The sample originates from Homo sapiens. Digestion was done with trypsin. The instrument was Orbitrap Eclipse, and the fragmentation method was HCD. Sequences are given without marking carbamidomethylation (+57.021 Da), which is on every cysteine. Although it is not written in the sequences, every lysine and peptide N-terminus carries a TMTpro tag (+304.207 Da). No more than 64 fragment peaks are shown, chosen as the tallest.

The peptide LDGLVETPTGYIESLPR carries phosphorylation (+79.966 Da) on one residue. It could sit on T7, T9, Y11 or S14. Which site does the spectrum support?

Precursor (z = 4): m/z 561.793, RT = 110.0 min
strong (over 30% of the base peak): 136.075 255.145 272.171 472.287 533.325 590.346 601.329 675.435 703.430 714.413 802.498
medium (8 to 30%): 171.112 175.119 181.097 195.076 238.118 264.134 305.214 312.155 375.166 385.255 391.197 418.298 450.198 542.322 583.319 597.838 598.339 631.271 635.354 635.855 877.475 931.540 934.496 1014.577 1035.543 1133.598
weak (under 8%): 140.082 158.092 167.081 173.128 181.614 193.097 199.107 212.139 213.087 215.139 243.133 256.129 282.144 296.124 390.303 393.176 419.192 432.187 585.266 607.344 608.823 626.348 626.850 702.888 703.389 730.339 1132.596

Modified at T7: LDGLVET(ph)PTGYIESLPR. Take y9 at 1035.543 and y10 at 1132.596: this evidence fits T7 and not T9. The ion evidence from y7 at 877.475, y8 at 934.496 and y9 at 1035.543 matches a modified T7 and not a modification on Y11. The modification must be on T7, not on S14, to fit y4 at 472.287, y5 at 601.329 and y6 at 714.413.

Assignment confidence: almost certain, 99%
Annotated peaks:
- 175.119: y1
- 272.171: y2
- 385.255: y3
- 472.287: y4
- 601.329: y5
- 714.413: y6
- 877.475: y7
- 934.496: y8
- 1035.543: y9
- 1132.596: y10
- 418.298: b1
- 533.325: b2
- 590.346: b3
- 703.430: b4
- 802.498: b5
- 931.540: b6
- 158.092: y1-NH3
- 255.145: y2-NH3
- 583.319: y5-H2O
- 1014.577: b7-H3PO4
- 390.303: a1
- 675.435: a4
- 171.112: internal GL
- 181.097: internal PT-H2O
- 199.107: internal PT
- 215.139: internal IE-CO
- 238.118: internal PTG-H2O
- 243.133: internal IE
- 256.129: internal PTG
- 419.192: internal PTGY
- 136.075: Imm-Y
- 305.214: tag ion
- 1133.598: y10 M+1